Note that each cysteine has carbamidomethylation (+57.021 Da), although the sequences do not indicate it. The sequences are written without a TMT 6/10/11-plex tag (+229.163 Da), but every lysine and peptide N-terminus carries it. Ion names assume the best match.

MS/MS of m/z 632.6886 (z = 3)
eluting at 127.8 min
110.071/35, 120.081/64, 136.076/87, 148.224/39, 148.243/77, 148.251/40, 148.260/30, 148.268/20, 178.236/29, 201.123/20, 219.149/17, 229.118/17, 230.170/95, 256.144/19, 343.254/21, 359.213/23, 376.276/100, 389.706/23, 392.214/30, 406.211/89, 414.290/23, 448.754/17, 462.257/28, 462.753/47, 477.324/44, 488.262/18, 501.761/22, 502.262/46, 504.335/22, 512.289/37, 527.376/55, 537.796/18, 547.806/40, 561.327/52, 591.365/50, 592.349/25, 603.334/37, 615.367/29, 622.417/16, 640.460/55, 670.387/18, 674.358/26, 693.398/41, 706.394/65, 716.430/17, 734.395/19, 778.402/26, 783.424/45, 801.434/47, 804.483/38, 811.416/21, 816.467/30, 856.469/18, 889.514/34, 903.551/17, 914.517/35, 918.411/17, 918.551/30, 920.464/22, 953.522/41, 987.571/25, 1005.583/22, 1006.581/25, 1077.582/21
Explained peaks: 376.276 y1, 504.335 y2, 591.365 y3, 706.394 y4, 359.213 b1, 603.334 b3, 801.434 b5, 914.517 b6, 1077.582 b7, 783.424 b5-H2O, 120.081 immonium F, 136.076 immonium Y, 230.170 cleaved tag
Possible sequences:
1. EPFPTIYIDSQK: 99%
Calculated monoisotopic mass: 1895.0446 Da
Error: -0.3 ppm
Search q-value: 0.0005
Protein's organism: Felis catus
Observed mass: 1895.044 Da
Stretches of unproven order: P2-F3, P4-T5

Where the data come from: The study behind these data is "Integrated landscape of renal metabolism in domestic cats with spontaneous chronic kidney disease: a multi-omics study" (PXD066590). Organism(s): Felis catus. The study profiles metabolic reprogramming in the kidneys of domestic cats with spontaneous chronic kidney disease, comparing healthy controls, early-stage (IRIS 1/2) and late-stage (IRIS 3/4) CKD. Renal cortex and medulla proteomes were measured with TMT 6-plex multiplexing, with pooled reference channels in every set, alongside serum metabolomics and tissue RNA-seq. Experimental condition: material: kidney medulla. For digestion, trypsin was used. The measurements were made on Orbitrap Fusion Lumos.